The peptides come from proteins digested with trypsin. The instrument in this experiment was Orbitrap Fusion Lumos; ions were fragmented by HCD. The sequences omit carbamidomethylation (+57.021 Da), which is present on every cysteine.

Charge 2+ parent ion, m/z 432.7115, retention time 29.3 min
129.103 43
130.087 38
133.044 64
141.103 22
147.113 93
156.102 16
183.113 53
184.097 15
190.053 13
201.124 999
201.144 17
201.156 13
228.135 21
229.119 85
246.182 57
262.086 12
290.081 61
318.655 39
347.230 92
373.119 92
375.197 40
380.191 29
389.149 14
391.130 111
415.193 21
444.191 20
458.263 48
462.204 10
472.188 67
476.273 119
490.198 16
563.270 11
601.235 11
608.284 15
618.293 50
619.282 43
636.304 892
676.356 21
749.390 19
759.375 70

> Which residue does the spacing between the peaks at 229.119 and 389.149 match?
With a residue mass of 160.031, cysteine (C) with carbamidomethylation matches the gap of 160.030.

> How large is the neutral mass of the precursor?
863.408 Da, the result of (m/z minus 1.00728) times 2.

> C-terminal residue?
The residue is lysine (K).

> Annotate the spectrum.
147.113 = y1; 246.182 = y2; 347.230 = y3; 476.273 = y4; 636.304 = y5; 318.655 = y5²⁺; 749.390 = y6; 375.197 = y6²⁺; 229.119 = b2; 389.149 = b3; 129.103 = y1-H2O; 130.087 = y1-NH3; 458.263 = y4-H2O; 618.293 = y5-H2O; 619.282 = y5-NH3; 601.235 = b5-H2O; 201.124 = a2; 262.086 = CE-CO internal; 290.081 = CE internal; 373.119 = CET-H2O internal; 391.130 = CET internal; 490.198 = CETV internal; 133.044 = imm. C(cam)

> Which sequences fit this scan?
DLCETVK, near certain, 99%

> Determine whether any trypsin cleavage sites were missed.
No site was missed.

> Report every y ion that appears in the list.
y1, y2, y3, y4, y5 and y6.